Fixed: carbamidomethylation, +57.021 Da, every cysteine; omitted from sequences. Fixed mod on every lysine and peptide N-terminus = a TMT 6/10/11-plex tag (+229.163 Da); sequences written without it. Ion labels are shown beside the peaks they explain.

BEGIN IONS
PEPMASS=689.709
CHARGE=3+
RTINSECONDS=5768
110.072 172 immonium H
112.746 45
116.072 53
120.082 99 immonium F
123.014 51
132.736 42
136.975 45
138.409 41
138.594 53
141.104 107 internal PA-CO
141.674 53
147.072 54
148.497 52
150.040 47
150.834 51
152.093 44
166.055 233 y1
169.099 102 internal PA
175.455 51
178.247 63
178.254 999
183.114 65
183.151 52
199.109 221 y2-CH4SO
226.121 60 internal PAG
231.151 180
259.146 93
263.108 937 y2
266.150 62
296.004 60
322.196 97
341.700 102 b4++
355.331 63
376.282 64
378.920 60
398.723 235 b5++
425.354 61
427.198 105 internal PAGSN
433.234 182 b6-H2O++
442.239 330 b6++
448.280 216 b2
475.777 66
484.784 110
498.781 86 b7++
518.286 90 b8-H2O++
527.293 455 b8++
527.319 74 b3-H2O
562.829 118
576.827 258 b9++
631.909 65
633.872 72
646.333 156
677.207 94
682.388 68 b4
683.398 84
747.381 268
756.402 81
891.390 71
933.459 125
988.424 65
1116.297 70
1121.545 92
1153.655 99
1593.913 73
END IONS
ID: AFPHNSIGVILPAGSNPM[Oxidation]
Probability correct: 0.98
Modifications: oxidation on M18
Chemical formula: C90[13C]4H148N23[15N]O26S
Calculated monoisotopic mass: 2066.0822 Da
Share of listed intensity explained: 49%
Bond coverage: 9 of 17
Protein match: NH(3)-dependent NAD(+) synthetase (nadE, B8FWX5)
Taxon: Desulfitobacterium hafniense
Observed mass: 2066.105 Da
Specificity: one end was not made by the enzyme
Residues the ladder does not order: A1-F2, P3-H4, I10-N16

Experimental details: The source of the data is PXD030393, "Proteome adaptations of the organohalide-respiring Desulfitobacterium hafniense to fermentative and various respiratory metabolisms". The sample under study is from Desulfitobacterium hafniense DCB-2. Experimental condition: strain: DCB-2; material: cells; extract: OFF-Gel peptide fraction; fraction: 09. Digestion: trypsin. Instrument used: Orbitrap Fusion Lumos. Fragmentation used: HCD.